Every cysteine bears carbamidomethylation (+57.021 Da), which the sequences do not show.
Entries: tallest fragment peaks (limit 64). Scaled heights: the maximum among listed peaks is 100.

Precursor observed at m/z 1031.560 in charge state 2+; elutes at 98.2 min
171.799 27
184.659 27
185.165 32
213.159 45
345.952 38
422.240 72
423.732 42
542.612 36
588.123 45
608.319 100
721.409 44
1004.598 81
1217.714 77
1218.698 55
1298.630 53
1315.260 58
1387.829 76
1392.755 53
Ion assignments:
422.240 y(3) +FQK
608.319 y(4) +W
721.409 y(5) +L
1004.598 y(8) +LGL
1217.714 y(11) +GGV
1387.829 y(13) +GI
213.159 b(2) +VL
185.165 a(2)
Proposed peptide: VLESDMGIGGVLGLLWFQK
Chance of being right: 90%
Calculated monoisotopic mass: 2061.0969 Da | Explained intensity: 55% | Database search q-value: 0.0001 | Measured neutral mass: 2061.105 Da | Stretches of unproven order: V1-L2, E3-M6, G7-I8, G9-V11, L12-L14, F17-K19

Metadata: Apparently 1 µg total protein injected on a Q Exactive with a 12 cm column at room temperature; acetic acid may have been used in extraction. Protein cleavage by trypsin. The data were collected using HCD fragmentation.